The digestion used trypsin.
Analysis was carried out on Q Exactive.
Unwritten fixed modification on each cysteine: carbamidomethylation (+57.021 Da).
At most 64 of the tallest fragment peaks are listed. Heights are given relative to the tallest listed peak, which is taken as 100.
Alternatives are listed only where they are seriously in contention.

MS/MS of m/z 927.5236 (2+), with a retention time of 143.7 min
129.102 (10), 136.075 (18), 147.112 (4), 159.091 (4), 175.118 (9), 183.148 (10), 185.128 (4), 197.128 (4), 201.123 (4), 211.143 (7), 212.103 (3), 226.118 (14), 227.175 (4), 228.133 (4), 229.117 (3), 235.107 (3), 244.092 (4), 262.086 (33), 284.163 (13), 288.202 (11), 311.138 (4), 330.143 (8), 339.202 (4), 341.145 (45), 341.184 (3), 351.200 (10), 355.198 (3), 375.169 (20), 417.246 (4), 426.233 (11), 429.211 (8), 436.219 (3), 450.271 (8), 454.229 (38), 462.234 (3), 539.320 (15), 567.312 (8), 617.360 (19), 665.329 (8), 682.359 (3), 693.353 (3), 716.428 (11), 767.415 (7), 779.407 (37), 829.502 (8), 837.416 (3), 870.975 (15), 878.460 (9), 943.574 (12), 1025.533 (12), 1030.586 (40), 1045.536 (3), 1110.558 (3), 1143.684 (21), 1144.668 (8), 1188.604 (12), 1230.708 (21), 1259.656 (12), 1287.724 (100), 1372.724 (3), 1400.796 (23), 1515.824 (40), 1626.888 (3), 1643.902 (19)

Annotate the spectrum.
{"y1 +R": 175.118, "y2 +L": 288.202, "y3 +E": 417.246, "y5 +SL": 617.360, "y6 +V": 716.428, "y7 +L": 829.502, "y9 +SN": 1030.586, "y10 +L": 1143.684, "y11 +S": 1230.708, "y12 +G": 1287.724, "y13 +I": 1400.796, "y14 +D": 1515.824, "y15 +Q": 1643.902, "y16^2+ +P": 870.975, "b2 +LP": 211.143, "b3 +Q": 339.202, "b4 +D": 454.229, "b5 +I": 567.312, "b10": 1025.533, "b4-H2O": 436.219, "b7-H2O": 693.353, "a2": 183.148, "a4": 426.233, "a5": 539.320, "int(SL)": 201.123, "int(PQ)": 226.118, "int(NL)": 228.133, "int(DI)": 229.117, "int(QD)": 244.092, "int(PQD)": 341.145}

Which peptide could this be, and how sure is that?
- LPQDIGSLSNLVSLELR	99%

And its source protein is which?
SCRIB (MEDL_5101, A0A8S3Q6B9), residues 68 to 84; number of other genes with the same peptide: 1.

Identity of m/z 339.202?
The peak at m/z 339.202 belongs to b3, i.e. the first 3 residues (LPQ), charge 1+.

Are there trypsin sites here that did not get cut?
No missed sites.